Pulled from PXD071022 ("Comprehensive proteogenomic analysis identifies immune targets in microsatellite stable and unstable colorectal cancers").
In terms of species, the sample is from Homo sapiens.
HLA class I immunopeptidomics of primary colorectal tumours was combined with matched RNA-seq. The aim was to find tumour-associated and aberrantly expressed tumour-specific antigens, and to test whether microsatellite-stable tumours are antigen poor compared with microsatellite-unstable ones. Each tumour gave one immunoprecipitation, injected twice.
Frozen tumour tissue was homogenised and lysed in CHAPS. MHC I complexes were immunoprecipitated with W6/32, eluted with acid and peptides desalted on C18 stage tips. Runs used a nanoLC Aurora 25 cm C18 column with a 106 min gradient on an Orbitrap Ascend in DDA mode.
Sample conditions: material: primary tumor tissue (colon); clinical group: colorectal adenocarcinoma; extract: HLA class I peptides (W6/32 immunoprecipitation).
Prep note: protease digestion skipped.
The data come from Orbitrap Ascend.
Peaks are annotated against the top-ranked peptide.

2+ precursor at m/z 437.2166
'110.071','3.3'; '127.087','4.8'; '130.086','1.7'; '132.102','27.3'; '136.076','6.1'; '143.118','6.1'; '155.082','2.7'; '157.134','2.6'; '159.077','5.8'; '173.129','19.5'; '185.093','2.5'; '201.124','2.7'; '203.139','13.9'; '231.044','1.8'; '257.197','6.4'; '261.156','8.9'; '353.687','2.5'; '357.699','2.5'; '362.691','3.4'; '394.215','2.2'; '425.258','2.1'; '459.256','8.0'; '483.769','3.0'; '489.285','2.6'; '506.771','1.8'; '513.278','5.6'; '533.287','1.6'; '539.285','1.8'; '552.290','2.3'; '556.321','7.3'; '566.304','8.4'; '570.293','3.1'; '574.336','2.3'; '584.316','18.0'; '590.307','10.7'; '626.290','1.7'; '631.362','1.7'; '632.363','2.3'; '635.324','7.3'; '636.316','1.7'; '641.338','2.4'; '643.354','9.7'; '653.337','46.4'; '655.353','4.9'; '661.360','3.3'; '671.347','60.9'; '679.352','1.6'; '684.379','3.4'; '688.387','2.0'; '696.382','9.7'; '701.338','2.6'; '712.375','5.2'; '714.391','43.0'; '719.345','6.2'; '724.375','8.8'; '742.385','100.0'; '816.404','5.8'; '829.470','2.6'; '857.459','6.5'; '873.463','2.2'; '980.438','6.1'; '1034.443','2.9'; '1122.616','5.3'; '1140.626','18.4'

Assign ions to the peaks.
533.29  y5+
590.31  y6+ +G
719.35  y7+ +E
816.40  y8+ +P
155.08  b2+ +GP
653.34  b7+
724.38  b8+ +A
362.69  b8++
701.34  y7-H2O+
635.32  b7-H2O+
636.32  b7-NH3+
353.69  b8-H2O++
127.09  a2+
696.38  a8+

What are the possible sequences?
  GPEGGRVAM, high, 99%

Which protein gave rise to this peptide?
Transcription factor SOX-17 (SOX17, Q9H6I2), residues 168 to 176.